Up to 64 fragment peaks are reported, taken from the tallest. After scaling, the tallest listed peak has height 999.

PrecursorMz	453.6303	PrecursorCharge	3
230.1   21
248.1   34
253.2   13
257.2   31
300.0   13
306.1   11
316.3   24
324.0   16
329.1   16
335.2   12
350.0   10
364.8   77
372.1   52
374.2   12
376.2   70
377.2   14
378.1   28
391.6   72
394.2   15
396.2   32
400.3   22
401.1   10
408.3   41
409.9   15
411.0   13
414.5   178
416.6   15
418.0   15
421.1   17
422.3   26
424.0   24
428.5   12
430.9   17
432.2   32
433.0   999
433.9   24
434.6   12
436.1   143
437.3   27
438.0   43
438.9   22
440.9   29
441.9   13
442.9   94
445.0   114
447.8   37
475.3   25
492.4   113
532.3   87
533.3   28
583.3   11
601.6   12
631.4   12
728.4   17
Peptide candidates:
  [TMT6plex]-ASLGK[Acetyl]VGVK[TMT6plex], high
PTMs: a TMT 6/10/11-plex tag on the N-terminus, acetylation on K5 and a TMT 6/10/11-plex tag on K9; Calculated mass: 1357.8699 Da; Intensity explained: 25%; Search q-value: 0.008; Protein: Proliferation marker protein Ki-67 (MKI67, P46013); Observed mass: 1357.869 Da; Order not fixed by the main ion series: A1-K5
Interpreted peaks: 414.5 b6++; 492.4 b8++; 442.9 b7++; 532.3 y3; 364.8 b5++; 376.2 y1; 533.3 y3 13C; 475.3 y2; 316.3 y4++; 377.2 y1 13C

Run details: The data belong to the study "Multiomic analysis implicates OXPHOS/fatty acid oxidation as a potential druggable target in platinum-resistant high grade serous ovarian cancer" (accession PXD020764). Origin (species): Homo sapiens. Recorded for this sample: material: cells; health: high grade serous ovarian cancer; extract: acetyl-lysine peptide enrichment (acetylome); multiplexed conditions: cell line pairs (platinum-sensitive and resistant), carboplatin 8 h, 24 h or vehicle, plus bridge channel. The protease used was trypsin. Run on Orbitrap Fusion, fragmented with CID. Expect fragment mass errors of up to 0.5 m/z.